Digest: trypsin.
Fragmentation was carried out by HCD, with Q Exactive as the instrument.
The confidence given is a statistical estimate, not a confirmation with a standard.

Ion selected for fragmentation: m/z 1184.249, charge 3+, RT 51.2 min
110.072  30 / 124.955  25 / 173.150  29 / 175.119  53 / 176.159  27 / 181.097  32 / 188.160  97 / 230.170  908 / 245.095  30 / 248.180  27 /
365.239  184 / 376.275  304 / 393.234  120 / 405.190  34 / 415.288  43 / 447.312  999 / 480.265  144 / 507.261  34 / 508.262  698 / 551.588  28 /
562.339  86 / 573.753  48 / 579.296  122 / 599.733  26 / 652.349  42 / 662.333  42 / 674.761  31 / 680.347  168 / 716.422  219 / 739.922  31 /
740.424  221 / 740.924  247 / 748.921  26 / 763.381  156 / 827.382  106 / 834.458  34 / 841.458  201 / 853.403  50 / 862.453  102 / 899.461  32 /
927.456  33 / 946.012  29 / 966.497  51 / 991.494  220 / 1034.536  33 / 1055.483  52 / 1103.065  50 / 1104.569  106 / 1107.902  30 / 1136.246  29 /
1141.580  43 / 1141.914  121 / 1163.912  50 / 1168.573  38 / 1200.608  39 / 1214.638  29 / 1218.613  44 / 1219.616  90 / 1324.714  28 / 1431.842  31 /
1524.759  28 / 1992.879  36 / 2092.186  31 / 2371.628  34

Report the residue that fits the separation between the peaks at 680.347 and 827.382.
gap=147.035; residue=methionine (M) with oxidation; residue mass=147.035

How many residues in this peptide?
Number of residues: 25.

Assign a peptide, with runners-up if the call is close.
1. [TMT6plex]-YDATM[Oxidation]VEINPM[Oxidation]VEDSDGK[TMT6plex]VLC[Carbamidomethyl]MDAK[TMT6plex] (prob. 99%)

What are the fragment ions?
* 230.170 = whole tag
* 245.095 = int PM[Oxidation]
* 365.239 = a1
* 376.275 = y1
* 393.234 = b1
* 415.288 = int GK[TMT6plex]
* 447.312 = y2
* 480.265 = a2
* 508.262 = b2
* 562.339 = y3
* 579.296 = b3
* 652.349 = a4
* 662.333 = b4-H2O
* 680.347 = b4
* 740.424 = y9++
* 740.924 = y9++ M+1
* 763.381 = b5-CH4SO
* 827.382 = b5
* 841.458 = y11++
* 853.403 = y5
* 862.453 = b6-CH4SO
* 966.497 = y6
* 991.494 = y22+++
* 1055.483 = b7
* 1104.569 = b8-CH4SO
* 1168.573 = b8
* 1218.613 = b9-CH4SO